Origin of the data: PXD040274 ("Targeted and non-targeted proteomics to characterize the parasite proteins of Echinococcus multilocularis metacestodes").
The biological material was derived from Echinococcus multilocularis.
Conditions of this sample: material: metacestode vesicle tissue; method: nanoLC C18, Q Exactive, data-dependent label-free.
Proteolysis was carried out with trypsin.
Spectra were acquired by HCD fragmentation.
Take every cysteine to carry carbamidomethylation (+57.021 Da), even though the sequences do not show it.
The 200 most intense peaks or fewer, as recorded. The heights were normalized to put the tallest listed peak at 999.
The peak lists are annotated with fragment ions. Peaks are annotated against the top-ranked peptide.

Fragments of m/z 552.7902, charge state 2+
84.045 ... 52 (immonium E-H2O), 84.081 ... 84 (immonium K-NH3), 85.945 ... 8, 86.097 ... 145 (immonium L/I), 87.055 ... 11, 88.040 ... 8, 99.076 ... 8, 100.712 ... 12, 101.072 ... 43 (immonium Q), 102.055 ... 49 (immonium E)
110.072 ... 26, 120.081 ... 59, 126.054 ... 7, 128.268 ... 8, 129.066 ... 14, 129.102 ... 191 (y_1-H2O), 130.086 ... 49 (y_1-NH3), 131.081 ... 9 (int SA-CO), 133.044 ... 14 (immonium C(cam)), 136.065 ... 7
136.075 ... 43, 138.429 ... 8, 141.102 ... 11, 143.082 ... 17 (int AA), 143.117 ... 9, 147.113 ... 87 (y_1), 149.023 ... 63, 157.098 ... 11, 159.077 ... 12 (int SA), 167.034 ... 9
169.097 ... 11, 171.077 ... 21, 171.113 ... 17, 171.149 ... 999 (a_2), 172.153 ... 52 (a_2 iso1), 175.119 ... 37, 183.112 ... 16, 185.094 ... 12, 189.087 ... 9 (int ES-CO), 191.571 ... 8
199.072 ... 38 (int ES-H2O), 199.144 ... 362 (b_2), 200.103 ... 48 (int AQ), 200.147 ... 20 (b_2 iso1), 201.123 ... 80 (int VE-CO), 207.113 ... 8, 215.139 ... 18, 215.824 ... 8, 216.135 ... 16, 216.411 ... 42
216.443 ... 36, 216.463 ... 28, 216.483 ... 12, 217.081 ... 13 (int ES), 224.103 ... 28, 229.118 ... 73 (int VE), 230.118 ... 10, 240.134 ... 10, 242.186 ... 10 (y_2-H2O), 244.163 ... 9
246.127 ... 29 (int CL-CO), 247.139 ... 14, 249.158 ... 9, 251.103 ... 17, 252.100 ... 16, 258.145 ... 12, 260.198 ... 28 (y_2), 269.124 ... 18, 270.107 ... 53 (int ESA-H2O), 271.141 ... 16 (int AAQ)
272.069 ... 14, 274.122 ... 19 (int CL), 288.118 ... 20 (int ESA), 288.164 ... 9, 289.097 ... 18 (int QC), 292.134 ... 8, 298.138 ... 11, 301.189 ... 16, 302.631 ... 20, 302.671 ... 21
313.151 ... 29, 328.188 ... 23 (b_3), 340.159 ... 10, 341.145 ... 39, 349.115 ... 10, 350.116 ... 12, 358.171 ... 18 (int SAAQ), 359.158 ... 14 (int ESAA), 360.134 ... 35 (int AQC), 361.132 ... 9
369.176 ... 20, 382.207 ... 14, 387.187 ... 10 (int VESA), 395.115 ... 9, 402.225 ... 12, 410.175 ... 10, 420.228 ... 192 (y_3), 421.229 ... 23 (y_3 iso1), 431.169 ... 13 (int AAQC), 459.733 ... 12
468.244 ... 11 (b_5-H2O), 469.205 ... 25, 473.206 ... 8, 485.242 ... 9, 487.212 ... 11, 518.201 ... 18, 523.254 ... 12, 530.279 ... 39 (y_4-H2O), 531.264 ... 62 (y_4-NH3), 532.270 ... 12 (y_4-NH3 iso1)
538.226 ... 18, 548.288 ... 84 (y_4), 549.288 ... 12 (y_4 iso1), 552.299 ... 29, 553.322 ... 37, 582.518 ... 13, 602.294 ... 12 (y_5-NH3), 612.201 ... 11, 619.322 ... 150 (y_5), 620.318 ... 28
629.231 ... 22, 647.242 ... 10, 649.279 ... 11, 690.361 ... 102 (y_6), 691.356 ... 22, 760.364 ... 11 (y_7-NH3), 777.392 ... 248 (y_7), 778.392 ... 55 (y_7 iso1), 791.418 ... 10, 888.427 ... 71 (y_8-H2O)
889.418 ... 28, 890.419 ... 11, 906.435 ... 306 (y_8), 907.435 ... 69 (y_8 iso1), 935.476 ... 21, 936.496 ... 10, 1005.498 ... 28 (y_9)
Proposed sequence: VVESAAQCLK
Reliability: secure
Runners-up: none in contention
Chemical formula: C46H81N13O16S
Calculated monoisotopic mass: 1103.5645 Da
Precursor mass error: +1.2 ppm
Explained intensity: 75%
Bond coverage: 9 of 9
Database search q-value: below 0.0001
Organism: Echinococcus multilocularis
Order taken from the database: none